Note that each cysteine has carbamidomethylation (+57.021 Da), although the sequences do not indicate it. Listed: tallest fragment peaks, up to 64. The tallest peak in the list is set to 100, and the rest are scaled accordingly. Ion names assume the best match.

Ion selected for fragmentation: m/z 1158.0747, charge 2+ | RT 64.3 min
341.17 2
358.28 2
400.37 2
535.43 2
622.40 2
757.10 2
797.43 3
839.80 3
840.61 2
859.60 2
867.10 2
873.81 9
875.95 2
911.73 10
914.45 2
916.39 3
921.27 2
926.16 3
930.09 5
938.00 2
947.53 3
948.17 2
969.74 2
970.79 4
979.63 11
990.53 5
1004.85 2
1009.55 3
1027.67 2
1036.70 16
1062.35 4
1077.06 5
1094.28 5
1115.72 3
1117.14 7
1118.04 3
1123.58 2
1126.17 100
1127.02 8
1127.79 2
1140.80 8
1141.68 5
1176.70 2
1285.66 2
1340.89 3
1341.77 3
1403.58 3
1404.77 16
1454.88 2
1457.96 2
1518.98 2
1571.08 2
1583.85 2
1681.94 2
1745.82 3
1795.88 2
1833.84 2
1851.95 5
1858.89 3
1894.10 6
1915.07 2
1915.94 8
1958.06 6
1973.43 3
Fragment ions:
358.28: y3
797.43: y8
911.73: y9
1915.94: y17
400.37: b3
1404.77: b11
1518.98: b12
1745.82: b15
873.81: b15^2
1958.06: b17
979.63: b17^2
1036.70: b18^2
341.17: y3-17
1009.55: y10-17
Putative peptide: RKDGVFM[+15.9949]YFEDNAGVIVNPK
Probability correct: 0.90
Chemical formula: C104H159N27O31S
Theoretical neutral mass: 2314.1416 Da
Matched intensity: 27%

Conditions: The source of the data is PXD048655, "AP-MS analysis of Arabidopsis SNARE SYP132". The sample derives from Arabidopsis thaliana. Experimental condition: material: plasma membrane fraction, GFP-trap co-immunoprecipitate. enzyme=trypsin. Instrument: LTQ Orbitrap Elite; fragmentation: CID. Fragment m/z values are accurate only to about 0.5.